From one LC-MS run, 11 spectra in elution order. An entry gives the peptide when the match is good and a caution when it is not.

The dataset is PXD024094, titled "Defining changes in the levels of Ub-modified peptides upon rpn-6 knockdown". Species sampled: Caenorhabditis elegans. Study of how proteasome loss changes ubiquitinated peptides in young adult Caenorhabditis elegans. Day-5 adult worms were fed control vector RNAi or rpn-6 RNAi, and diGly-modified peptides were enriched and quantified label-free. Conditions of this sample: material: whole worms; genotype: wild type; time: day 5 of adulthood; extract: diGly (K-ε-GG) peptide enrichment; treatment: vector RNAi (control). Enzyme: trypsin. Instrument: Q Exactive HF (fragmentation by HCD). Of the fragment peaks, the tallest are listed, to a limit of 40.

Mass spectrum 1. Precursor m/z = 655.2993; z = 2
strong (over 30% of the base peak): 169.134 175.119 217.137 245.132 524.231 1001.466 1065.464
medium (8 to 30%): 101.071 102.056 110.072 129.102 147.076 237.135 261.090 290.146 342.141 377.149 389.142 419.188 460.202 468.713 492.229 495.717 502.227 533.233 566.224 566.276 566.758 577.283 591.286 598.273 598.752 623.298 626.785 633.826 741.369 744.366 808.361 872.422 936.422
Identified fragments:
| m/z | ion |
|---|---|
| 175.12 | y(1) |
| 290.15 | y(2) |
| 419.19 | y(3) |
| 566.22 | y(4) |
| 808.36 | y(5) |
| 936.42 | y(6) |
| 468.71 | y(6)++ |
| 1065.46 | y(7) |
| 533.23 | y(7)++ |
| 598.75 | y(8)++ |
| 245.13 | b(2) |
| 744.37 | b(5) |
| 502.23 | y(4)-CH4SO |
| 872.42 | y(6)-CH4SO |
| 460.20 | y(6)-NH3++ |
| 1001.47 | y(7)-CH4SO |
| 524.23 | y(7)-H2O++ |
| 566.76 | y(8)-CH4SO++ |
| 217.14 | a(2) |
| 623.30 | precursor-CH4SO++ |
| 261.09 | internal-ME |
| 101.07 | imm. Q |
| 102.06 | imm. E |
First choice: LMEQK[GG]M[Oxidation]EDR - high
Mods: a diglycine remnant of ubiquitin on K5 and oxidation on M6
Elemental formula: C51H88N16O20S2
Precursor mass error: +2.9 ppm
Explained intensity: 68%
Observed mass: 1308.584 Da
Order not shown by the fragments: none

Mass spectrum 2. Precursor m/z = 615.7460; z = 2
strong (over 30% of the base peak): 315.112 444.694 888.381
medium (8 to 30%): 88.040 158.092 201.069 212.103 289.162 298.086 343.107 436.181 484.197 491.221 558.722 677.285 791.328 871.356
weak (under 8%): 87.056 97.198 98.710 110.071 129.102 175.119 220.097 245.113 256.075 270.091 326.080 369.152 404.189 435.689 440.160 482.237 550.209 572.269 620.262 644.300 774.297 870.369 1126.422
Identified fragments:
| m/z | ion |
|---|---|
| 175.12 | y(1) |
| 289.16 | y(3) |
| 404.19 | y(4) |
| 491.22 | y(5) |
| 620.26 | y(6) |
| 677.29 | y(7) |
| 791.33 | y(8) |
| 888.38 | y(9) |
| 444.69 | y(9)++ |
| 558.72 | y(10)++ |
| 343.11 | b(2) |
| 440.16 | b(3) |
| 158.09 | y(1)-NH3 |
| 774.30 | y(8)-NH3 |
| 870.37 | y(9)-H2O |
| 871.36 | y(9)-NH3 |
| 435.69 | y(9)-H2O++ |
| 436.18 | y(9)-NH3++ |
| 550.21 | y(10)-NH3++ |
| 326.08 | b(2)-NH3 |
| 87.06 | a(1) |
| 315.11 | a(2) |
| 212.10 | internal-PN |
| 88.04 | imm. D |
First choice: NC[Nethylmaleimide]PNGESDGGR - high
Mods: N-ethylmaleimide on C2
Elemental formula: C46H71N17O21S
Precursor mass error: +3.5 ppm
Explained intensity: 77%
Observed mass: 1229.477 Da
Order not shown by the fragments: none

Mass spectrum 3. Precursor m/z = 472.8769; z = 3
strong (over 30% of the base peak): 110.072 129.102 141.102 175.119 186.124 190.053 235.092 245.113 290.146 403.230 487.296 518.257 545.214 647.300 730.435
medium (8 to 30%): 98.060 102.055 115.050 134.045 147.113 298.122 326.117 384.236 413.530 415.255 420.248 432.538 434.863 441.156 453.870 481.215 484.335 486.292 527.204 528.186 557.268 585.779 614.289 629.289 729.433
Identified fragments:
| m/z | ion |
|---|---|
| 175.12 | y(1) |
| 290.15 | y(2) |
| 403.23 | y(3) |
| 518.26 | y(4) |
| 647.30 | y(5) |
| 614.29 | y(9)++ |
| 190.05 | b(1) |
| 441.16 | b(3) |
| 528.19 | b(4) |
| 629.29 | y(5)-H2O |
| 102.06 | imm. E |
| 110.07 | imm. H |
First choice: [Acetyl]-M[Oxidation]HNSK[GG]EDLDR - high
Mods: acetylation on the N-terminus, oxidation on M1 and a diglycine remnant of ubiquitin on K5
Elemental formula: C55H89N19O23S
Precursor mass error: -0.8 ppm
Explained intensity: 43%
Observed mass: 1415.609 Da
Order not shown by the fragments: H2-N3

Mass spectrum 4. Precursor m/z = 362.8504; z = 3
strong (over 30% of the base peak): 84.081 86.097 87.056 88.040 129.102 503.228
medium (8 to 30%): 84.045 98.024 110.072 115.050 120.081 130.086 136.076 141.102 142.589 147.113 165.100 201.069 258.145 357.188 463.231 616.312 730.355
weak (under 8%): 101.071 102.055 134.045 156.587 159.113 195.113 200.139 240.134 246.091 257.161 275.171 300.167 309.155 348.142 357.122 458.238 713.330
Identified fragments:
| m/z | ion |
|---|---|
| 147.11 | y(1) |
| 275.17 | y(2) |
| 503.23 | y(3) |
| 616.31 | y(4) |
| 730.36 | y(5) |
| 357.19 | b(2) |
| 129.10 | y(1)-H2O |
| 130.09 | y(1)-NH3 |
| 257.16 | y(2)-H2O |
| 258.15 | y(2)-NH3 |
| 713.33 | y(5)-NH3 |
| 87.06 | a(1) |
| 84.05 | imm. Q-NH3 |
| 84.08 | imm. K-NH3 |
| 86.10 | imm. L/I |
| 101.07 | imm. Q |
First choice: NK[GG]NLC[Nethylmaleimide]QK - high
Mods: a diglycine remnant of ubiquitin on K2 and N-ethylmaleimide on C5
Elemental formula: C44H75N15O15S
Precursor mass error: +0.5 ppm
Explained intensity: 59%
Observed mass: 1085.529 Da
Order not shown by the fragments: N1-K2

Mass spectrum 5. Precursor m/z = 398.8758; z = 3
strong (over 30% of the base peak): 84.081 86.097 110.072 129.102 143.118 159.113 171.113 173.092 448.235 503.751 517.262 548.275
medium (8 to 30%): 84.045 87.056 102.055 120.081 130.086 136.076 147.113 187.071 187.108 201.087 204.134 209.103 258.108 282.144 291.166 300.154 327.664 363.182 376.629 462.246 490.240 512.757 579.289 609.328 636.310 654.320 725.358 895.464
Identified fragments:
| m/z | ion |
|---|---|
| 147.11 | y(1) |
| 204.13 | y(2) |
| 291.17 | y(3) |
| 517.26 | y(5) |
| 654.32 | y(6) |
| 327.66 | y(6)++ |
| 725.36 | y(7) |
| 363.18 | y(7)++ |
| 895.46 | y(9) |
| 448.24 | y(9)++ |
| 512.76 | y(10)++ |
| 548.28 | y(11)++ |
| 171.11 | b(2) |
| 300.15 | b(3) |
| 129.10 | y(1)-H2O |
| 130.09 | y(1)-NH3 |
| 187.11 | y(2)-NH3 |
| 636.31 | y(6)-H2O |
| 503.75 | y(10)-H2O++ |
| 282.14 | b(3)-H2O |
| 143.12 | a(2) |
| 173.09 | internal-AE-CO |
| 187.07 | internal-EG |
| 201.09 | internal-AE |
| 209.10 | internal-AH |
| 258.11 | internal-AEG |
| 84.05 | imm. E-H2O |
| 84.08 | imm. K-NH3 |
| 86.10 | imm. L/I |
| 102.06 | imm. E |
| 110.07 | imm. H |
First choice: VAEGLAHPESGK - high
Mods: none
Elemental formula: C51H83N15O18
Precursor mass error: +1.3 ppm
Explained intensity: 88%
Observed mass: 1193.606 Da
Order not shown by the fragments: G4-L5, P8-E9

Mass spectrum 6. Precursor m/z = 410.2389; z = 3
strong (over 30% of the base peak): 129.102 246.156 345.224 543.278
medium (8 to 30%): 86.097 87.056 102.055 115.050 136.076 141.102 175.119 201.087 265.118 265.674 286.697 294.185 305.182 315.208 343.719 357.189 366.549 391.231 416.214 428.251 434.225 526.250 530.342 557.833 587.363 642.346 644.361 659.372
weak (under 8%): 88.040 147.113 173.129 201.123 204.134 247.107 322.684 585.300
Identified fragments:
| m/z | ion |
|---|---|
| 175.12 | y(1) |
| 246.16 | y(2) |
| 345.22 | y(3) |
| 587.36 | y(4) |
| 294.19 | y(4)++ |
| 343.72 | y(5)++ |
| 428.25 | b(4) |
| 543.28 | b(5) |
| 642.35 | b(6) |
| 526.25 | b(5)-NH3 |
| 201.09 | internal-AE |
| 88.04 | imm. D |
| 102.06 | imm. E |
First choice: KAEVDVK[GG]VAR - high
Mods: a diglycine remnant of ubiquitin on K7
Elemental formula: C52H93N17O17
Precursor mass error: +1.1 ppm
Explained intensity: 47%
Observed mass: 1227.695 Da
Order not shown by the fragments: K1-V4

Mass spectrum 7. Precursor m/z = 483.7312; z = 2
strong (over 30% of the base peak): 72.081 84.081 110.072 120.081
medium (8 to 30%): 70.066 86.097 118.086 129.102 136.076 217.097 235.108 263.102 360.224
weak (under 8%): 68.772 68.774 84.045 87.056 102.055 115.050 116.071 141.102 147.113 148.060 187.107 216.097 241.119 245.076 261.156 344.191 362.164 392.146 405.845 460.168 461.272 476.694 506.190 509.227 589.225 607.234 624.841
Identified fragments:
| m/z | ion |
|---|---|
| 118.09 | y(1) |
| 360.22 | y(2) |
| 461.27 | y(3) |
| 263.10 | b(2) |
| 392.15 | b(3) |
| 506.19 | b(4) |
| 607.23 | b(5) |
| 589.23 | b(5)-H2O |
| 235.11 | a(2) |
| 216.10 | internal-NT |
| 245.08 | internal-DE |
| 344.19 | internal-TK[GG] |
| 460.17 | internal-DENT |
| 72.08 | imm. V |
| 84.05 | imm. E-H2O |
| 87.06 | imm. N |
| 102.06 | imm. E |
| 120.08 | imm. F |
First choice: FDENTK[GG]V - high
Mods: a diglycine remnant of ubiquitin on K6
Elemental formula: C41H63N11O16
Precursor mass error: +2.5 ppm
Explained intensity: 52%
Observed mass: 965.448 Da
Order not shown by the fragments: F1-D2

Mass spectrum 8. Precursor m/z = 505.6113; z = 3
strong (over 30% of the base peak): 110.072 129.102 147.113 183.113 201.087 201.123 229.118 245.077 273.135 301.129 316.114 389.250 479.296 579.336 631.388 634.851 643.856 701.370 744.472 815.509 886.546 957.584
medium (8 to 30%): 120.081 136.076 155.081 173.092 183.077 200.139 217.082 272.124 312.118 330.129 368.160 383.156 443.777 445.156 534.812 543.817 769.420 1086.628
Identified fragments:
| m/z | ion |
|---|---|
| 147.11 | y(1) |
| 389.25 | y(4) |
| 631.39 | y(5) |
| 744.47 | y(6) |
| 815.51 | y(7) |
| 886.55 | y(8) |
| 443.78 | y(8)++ |
| 957.58 | y(9) |
| 479.30 | y(9)++ |
| 1086.63 | y(10) |
| 543.82 | y(10)++ |
| 579.34 | y(11)++ |
| 643.86 | y(12)++ |
| 701.37 | y(13)++ |
| 229.12 | b(2) |
| 129.10 | y(1)-H2O |
| 534.81 | y(10)-H2O++ |
| 634.85 | y(12)-H2O++ |
| 201.12 | a(2) |
| 173.09 | internal-EA-CO |
| 183.08 | internal-EA-H2O |
| 201.09 | internal-EA |
| 217.08 | internal-DE-CO |
| 245.08 | internal-DE |
| 272.12 | internal-AEA |
| 312.12 | internal-EAE-H2O |
| 316.11 | internal-DEA |
| 330.13 | internal-EAE |
| 445.16 | internal-DEAE |
First choice: LDEAEAAALK[GG]GGKK - fairly high
Mods: a diglycine remnant of ubiquitin on K10
Elemental formula: C64H111N19O23
Precursor mass error: +1.4 ppm
Explained intensity: 80%
Observed mass: 1513.812 Da
Order not shown by the fragments: G11-K13

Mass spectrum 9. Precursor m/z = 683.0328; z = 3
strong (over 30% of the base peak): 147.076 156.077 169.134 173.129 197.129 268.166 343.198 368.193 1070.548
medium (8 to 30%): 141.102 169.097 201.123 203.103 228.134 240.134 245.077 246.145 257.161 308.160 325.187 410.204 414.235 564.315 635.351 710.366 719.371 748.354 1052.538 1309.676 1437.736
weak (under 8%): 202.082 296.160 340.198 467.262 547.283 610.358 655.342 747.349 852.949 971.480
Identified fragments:
| m/z | ion |
|---|---|
| 147.08 | y(1) |
| 246.15 | y(2) |
| 343.20 | y(3) |
| 414.24 | y(4) |
| 610.36 | y(6) |
| 971.48 | b(7) |
| 1070.55 | b(8) |
| 1309.68 | b(11) |
| 655.34 | b(11)++ |
| 1437.74 | b(12) |
| 719.37 | b(12)++ |
| 852.95 | b(15)++ |
| 228.13 | y(2)-H2O |
| 325.19 | y(3)-H2O |
| 1052.54 | b(8)-H2O |
| 710.37 | b(12)-H2O++ |
| 141.10 | internal-PA-CO |
| 169.10 | internal-PA |
| 169.13 | internal-VP-CO |
| 197.13 | internal-VP |
| 240.13 | internal-PAA |
| 268.17 | internal-VPA |
| 368.19 | internal-PAAQ |
| 564.32 | internal-PAAQPV |
First choice: EEK[GG]KDVQVPAAQPVAPVQ - low; else EEKK[GG]DVQVPAAQPVAPVQ - low
These differ only in where the modification sits.
Observed mass: 2046.077 Da

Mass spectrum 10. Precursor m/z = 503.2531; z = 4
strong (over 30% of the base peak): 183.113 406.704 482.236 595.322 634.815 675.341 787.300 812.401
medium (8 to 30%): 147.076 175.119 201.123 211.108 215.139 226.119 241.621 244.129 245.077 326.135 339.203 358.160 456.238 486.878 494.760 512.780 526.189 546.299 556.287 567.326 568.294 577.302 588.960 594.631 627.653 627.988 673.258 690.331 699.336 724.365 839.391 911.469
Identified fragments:
| m/z | ion |
|---|---|
| 175.12 | y(1) |
| 546.30 | y(3) |
| 675.34 | y(4) |
| 812.40 | y(5) |
| 406.70 | y(5)++ |
| 911.47 | y(6) |
| 456.24 | y(6)++ |
| 512.78 | y(7)++ |
| 577.30 | y(8)++ |
| 634.82 | y(9)++ |
| 699.34 | y(10)++ |
| 556.29 | y(12)+++ |
| 594.63 | y(13)+++ |
| 627.65 | y(14)+++ |
| 568.29 | y(8)-H2O++ |
| 690.33 | y(10)-H2O++ |
| 211.11 | b(2)-H2O |
| 326.14 | b(3)-H2O |
| 482.24 | b(4)-H2O |
| 241.62 | b(4)-H2O++ |
| 595.32 | b(5)-H2O |
| 724.37 | b(6)-H2O |
| 839.39 | b(7)-H2O |
| 201.12 | a(2) |
| 245.08 | internal-ED |
| 358.16 | internal-LED |
| 627.99 | y(14)+++ isotope |
First choice: EVDRLEDELVHEK[GG]ER - high
Mods: a diglycine remnant of ubiquitin on K13
Elemental formula: C83H136N26O32
Precursor mass error: +0.9 ppm
Explained intensity: 77%
Observed mass: 2008.983 Da
Order not shown by the fragments: R4-L5, K13-E14

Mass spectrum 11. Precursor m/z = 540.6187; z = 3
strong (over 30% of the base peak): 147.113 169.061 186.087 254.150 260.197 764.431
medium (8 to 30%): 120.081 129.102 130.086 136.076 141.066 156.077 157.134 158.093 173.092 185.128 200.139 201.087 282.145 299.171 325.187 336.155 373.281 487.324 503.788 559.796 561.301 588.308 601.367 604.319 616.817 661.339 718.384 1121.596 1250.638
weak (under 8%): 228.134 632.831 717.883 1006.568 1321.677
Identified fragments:
| m/z | ion |
|---|---|
| 147.11 | y(1) |
| 260.20 | y(2) |
| 373.28 | y(3) |
| 487.32 | y(4) |
| 601.37 | y(5) |
| 764.43 | y(6) |
| 1006.57 | y(7) |
| 503.79 | y(7)++ |
| 1121.60 | y(8) |
| 561.30 | y(8)++ |
| 1250.64 | y(9) |
| 1321.68 | y(10) |
| 661.34 | y(10)++ |
| 717.88 | y(11)++ |
| 186.09 | b(2) |
| 299.17 | b(3) |
| 129.10 | y(1)-H2O |
| 130.09 | y(1)-NH3 |
| 616.82 | y(9)-H2O++ |
| 169.06 | b(2)-NH3 |
| 282.15 | b(3)-NH3 |
| 158.09 | a(2) |
| 157.13 | internal-IA-CO |
| 173.09 | internal-AE-CO |
| 185.13 | internal-IA |
| 200.14 | internal-NI-CO |
| 201.09 | internal-AE |
| 228.13 | internal-NI |
| 136.08 | imm. Y |
| 718.38 | y(11)++ isotope |
First choice: ANIAEDK[GG]YNNILK - high
Mods: a diglycine remnant of ubiquitin on K7
Elemental formula: C70H114N20O24
Precursor mass error: +1.7 ppm
Explained intensity: 79%
Observed mass: 1618.834 Da
Order not shown by the fragments: A1-N2